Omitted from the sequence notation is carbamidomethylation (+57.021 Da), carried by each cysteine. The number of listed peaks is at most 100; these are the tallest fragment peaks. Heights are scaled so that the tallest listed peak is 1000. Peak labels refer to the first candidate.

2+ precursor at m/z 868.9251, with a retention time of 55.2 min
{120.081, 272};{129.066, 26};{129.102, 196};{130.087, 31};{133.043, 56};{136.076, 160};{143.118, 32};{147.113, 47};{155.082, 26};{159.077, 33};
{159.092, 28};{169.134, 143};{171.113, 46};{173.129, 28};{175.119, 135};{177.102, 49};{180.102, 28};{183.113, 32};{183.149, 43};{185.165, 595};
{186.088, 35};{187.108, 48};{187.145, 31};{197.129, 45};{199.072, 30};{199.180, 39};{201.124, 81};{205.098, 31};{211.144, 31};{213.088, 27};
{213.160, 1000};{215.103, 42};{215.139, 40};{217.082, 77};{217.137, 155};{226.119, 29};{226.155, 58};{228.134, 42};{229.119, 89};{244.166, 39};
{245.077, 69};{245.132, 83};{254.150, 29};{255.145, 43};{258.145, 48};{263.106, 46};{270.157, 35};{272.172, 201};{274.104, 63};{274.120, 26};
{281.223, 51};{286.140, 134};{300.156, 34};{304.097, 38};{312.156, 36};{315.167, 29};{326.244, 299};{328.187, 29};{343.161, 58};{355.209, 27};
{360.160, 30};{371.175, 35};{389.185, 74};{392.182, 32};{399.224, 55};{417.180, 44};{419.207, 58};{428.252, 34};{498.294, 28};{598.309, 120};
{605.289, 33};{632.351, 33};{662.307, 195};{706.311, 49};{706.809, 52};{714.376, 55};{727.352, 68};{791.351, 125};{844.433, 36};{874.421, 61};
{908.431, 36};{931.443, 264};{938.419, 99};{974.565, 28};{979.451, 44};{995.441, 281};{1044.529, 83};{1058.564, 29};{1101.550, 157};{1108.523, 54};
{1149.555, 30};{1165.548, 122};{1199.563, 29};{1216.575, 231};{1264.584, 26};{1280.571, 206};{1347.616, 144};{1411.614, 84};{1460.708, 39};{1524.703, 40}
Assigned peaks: 175.12 y1; 272.17 y2; 419.21 y3; 605.29 y4; 662.31 y5; 791.35 y6; 938.42 y7; 995.44 y8; 1108.52 y9; 1165.55 y10; 1280.57 y11; 1411.61 y12; 706.31 y12^2+; 1524.70 y13; 213.16 b2; 326.24 b3; 255.15 y2-17; 355.21 y3-64; 598.31 y5-64; 727.35 y6-64; 874.42 y7-64; 931.44 y8-64; 1044.53 y9-64; 1101.55 y10-64; 1216.58 y11-64; 1347.62 y12-64; 1460.71 y13-64; 185.17 a2; 143.12 GL-28 internal; 171.11 GL internal; 177.10 GF-28 internal; 205.10 GF internal; 217.14 IM-28 internal; 228.13 GLG internal; 245.13 IM internal; 286.14 N(deam)GL internal; 304.10 MN(deam)G internal; 343.16 N(deam)GLG internal; 360.16 IMN(deam) internal; 417.18 IMN(deam)G internal; 120.08 Imm-F; 159.09 Imm-W; 706.81 y12^2+ isotope
Candidate sequences:
1) LVIMN(deam)GLGFEGWM(ox)PR - 0.98
PTMs: deamidation on N5 and oxidation on M13 | Elemental formula: C79H121N19O21S2 | Calculated monoisotopic mass: 1735.8426 Da | Precursor mass error: -4.0 ppm | Source protein: Periplasmic solute binding protein (VSAL_I1972, B6EH75) | Protein's organism: Aliivibrio salmonicida | Measured neutral mass: 1735.836 Da | Residues the ladder does not order: L1-V2

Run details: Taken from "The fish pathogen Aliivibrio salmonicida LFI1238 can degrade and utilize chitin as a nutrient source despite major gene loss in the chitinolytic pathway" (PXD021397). The analysed material came from Aliivibrio salmonicida LFI1238. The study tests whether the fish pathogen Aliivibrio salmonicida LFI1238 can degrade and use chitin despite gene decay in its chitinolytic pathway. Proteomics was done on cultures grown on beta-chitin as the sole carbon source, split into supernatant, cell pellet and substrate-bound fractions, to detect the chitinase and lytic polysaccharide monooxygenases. Peptides were generated by digestion with trypsin. The measurements used Q Exactive as the mass spectrometer and HCD for fragmentation.